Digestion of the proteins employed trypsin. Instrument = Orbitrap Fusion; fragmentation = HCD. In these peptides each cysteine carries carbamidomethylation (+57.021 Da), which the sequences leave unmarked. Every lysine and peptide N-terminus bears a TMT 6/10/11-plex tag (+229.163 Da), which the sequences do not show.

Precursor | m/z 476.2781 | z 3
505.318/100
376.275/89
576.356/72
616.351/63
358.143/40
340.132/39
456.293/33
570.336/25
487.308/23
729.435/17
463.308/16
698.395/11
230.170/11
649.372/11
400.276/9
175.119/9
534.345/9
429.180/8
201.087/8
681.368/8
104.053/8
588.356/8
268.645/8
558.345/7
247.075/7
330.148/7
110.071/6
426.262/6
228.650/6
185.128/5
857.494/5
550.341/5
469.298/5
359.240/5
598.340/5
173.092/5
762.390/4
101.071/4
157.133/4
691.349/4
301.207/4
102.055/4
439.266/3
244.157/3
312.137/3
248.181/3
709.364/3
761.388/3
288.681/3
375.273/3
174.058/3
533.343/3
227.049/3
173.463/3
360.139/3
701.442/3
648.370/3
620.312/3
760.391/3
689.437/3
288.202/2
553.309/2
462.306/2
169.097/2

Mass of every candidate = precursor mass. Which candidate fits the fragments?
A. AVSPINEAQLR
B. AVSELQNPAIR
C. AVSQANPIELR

AVSELQNPAIR, option B.

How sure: 99%
Marked peaks:
y1 +R 175.119
y2 +I 288.202
y3 +A 359.240
y4 +P 456.293
y4^2 228.650
y5 +N 570.336
y6 +Q 698.395
b1 +A 301.207
b2 +V 400.276
b3 +S 487.308
b4 +E 616.351
b5 +L 729.435
b6 +Q 857.494
y4-NH3 439.266
y5-NH3 553.309
y6-NH3 681.368
b3-H2O 469.298
b4-H2O 598.340
a4 588.356
a5 701.442
imm(Q) 101.071
imm(E) 102.055
intact tag 230.170